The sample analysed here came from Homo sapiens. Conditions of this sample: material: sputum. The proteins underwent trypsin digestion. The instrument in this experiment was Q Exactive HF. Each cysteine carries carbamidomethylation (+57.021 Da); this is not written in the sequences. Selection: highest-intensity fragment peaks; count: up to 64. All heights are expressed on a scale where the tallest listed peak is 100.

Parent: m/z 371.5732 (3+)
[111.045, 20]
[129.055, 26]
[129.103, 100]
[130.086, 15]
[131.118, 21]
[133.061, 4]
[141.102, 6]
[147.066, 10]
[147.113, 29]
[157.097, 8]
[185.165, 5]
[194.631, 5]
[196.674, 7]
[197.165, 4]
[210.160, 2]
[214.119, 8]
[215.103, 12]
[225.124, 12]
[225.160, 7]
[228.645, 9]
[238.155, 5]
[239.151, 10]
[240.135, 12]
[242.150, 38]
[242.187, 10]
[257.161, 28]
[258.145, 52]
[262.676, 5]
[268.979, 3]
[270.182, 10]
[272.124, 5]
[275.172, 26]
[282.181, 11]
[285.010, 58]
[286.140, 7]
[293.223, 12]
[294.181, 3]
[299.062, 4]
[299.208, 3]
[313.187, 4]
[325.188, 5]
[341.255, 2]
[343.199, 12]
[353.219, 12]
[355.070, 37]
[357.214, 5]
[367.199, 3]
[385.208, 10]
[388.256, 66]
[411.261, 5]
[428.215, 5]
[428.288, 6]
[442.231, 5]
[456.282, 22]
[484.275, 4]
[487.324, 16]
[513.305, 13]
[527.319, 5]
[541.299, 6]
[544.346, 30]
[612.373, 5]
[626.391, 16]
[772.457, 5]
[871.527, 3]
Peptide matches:
1. LKVDLGVLQK	near certain
Mods: none
Calculated mass: 1111.6965 Da
Bonds covered: 8 of 9
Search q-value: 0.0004
Protein match: BPI fold-containing family A member 2 (BPIFA2, Q96DR5)
Position in protein: 58-67
Measured neutral mass: 1111.698 Da
Interpreted peaks:
- y1-18, 129.103
- y1-17, 130.086
- y1, 147.113
- y3^2, 194.631
- b2-17, 225.160
- b4^2, 228.645
- b2, 242.187
- y2-18, 257.161
- y2-17, 258.145
- internal LGV, 270.182
- y2, 275.172
- internal DLG, 286.140
- b3, 341.255
- internal KVD, 343.199
- internal VDLG, 385.208
- y3, 388.256
- b8-17^2, 411.261
- a4, 428.288
- b4, 456.282
- y4, 487.324
- y5-17, 527.319
- y5, 544.346
- b6, 626.391
- y7, 772.457
- y8, 871.527